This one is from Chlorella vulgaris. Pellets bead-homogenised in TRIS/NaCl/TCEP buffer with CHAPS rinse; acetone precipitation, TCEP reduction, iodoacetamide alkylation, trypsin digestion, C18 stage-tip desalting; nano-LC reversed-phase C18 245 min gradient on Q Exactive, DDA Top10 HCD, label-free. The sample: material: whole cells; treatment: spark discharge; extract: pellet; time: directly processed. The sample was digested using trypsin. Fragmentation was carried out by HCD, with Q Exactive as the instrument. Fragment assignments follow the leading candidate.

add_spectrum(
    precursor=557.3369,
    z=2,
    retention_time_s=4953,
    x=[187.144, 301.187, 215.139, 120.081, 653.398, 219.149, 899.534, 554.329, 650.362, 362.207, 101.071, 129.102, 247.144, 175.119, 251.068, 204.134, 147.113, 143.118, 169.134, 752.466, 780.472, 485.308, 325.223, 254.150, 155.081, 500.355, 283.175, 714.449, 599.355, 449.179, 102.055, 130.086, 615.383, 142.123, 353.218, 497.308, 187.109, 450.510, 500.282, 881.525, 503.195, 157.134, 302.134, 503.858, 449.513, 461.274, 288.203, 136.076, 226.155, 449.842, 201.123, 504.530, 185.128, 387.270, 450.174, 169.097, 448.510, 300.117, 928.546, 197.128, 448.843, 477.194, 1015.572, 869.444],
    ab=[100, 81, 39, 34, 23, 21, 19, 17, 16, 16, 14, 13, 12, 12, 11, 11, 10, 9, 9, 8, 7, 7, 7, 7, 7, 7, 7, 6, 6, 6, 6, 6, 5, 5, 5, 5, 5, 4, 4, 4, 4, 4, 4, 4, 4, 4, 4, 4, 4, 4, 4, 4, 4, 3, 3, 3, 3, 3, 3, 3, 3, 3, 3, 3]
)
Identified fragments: y(1) 147.113, y(2) 204.134, y(3) 301.187, y(5) 497.308, y(6) 554.329, y(7) 653.398, y(8) 752.466, y(9) 899.534, b(2) 215.139, b(3) 362.207, b(4) 461.274, y(1)-H2O 129.102, y(1)-NH3 130.086, y(2)-NH3 187.109, y(3)-H2O 283.175, b(2)-H2O 197.128, b(6)-H2O 599.355, a(2) 187.144, GP internal 155.081, FV-CO internal 219.149, FV internal 247.144, VGP internal 254.150, VVGP internal 353.218, immonium F 120.081
Sequences that fit:
1. TIFVVGPVPGK (confidence 99%)
Modified residues: none
Calculated monoisotopic mass: 1112.6594 Da
Matched intensity: 68%
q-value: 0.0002
Precursor neutral mass: 1112.659 Da
Order taken from the database: T1-I2, P7-V8